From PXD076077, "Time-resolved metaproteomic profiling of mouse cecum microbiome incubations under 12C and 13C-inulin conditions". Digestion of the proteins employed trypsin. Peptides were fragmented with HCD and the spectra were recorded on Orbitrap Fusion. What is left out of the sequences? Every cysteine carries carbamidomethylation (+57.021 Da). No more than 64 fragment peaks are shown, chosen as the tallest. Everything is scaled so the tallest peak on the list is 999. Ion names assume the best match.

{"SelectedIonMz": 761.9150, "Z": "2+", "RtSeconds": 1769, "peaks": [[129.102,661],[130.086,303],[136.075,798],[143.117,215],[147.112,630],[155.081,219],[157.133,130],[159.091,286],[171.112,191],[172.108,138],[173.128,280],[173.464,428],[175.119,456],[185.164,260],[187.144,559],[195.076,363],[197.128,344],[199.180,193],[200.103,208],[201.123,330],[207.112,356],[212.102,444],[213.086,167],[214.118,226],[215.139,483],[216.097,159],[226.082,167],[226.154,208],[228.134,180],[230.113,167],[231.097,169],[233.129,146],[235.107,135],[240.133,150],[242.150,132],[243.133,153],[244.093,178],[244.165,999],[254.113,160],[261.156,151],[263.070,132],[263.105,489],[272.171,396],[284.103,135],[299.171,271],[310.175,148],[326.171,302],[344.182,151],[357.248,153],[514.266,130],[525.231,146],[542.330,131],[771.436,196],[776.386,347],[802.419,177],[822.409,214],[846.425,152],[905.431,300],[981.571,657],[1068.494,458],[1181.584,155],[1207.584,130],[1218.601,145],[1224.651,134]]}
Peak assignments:
147.112,y1
244.165,y2
542.330,y5
771.436,y7
981.571,y9
1224.651,y11
200.103,b2
299.171,b3
129.102,y1-H2O
130.086,y1-NH3
226.154,y2-H2O
525.231,b5-NH3
172.108,a2
Likeliest peptide: QAVNEPITQGLQPK (fairly confident, 95%)
Molecular formula: C66H111N19O22 | Matched intensity: 27% | Precursor neutral mass: 1521.815 Da
Looks chimeric with: ITEIYEGTSEVQR (2+), giving y1 175.119, b2 215.139, b3 344.182, y7 776.386, y8 905.431, y9 1068.494, y10 1181.584